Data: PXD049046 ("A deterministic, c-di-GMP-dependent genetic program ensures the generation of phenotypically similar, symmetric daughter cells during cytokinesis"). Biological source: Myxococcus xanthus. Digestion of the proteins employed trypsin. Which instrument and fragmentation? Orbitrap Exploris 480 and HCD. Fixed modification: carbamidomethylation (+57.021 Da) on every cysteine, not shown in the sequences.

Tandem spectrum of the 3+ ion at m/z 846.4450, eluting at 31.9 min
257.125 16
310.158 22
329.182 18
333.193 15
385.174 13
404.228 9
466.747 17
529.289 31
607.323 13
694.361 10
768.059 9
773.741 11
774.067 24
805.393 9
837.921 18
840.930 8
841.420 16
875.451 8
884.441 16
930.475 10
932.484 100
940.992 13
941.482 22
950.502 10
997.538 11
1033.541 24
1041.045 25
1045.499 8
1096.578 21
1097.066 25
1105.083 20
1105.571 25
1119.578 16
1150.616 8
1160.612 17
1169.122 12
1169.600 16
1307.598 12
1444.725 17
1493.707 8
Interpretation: SIQQSLLSHVGK(+226.08)TPEVTMLSR
Chance of being right: 0.90
Could also be: n/a
PTMs: biotinylation on K12
Chemical formula: C109H185N31O34S2
Error: -0.4 ppm
Backbone bonds with an ion: 12 of 20
Order not shown by the fragments: S1-I2, H9-V10, P14-V16, T17-R21
Peak labels:
- y5, 607.323
- y8, 932.484
- y8++, 466.747
- y9, 1033.541
- y10++, 694.361
- y11, 1444.725
- y13++, 840.930
- y14++, 884.441
- y15++, 940.992
- y16++, 997.538
- y17++, 1041.045
- y18++, 1105.083
- y19++, 1169.122
- b3, 329.182
- b11, 1150.616
- y14-H2O++, 875.451
- y18-NH3++, 1096.578
- y19-NH3++, 1160.612
- int QQ, 257.125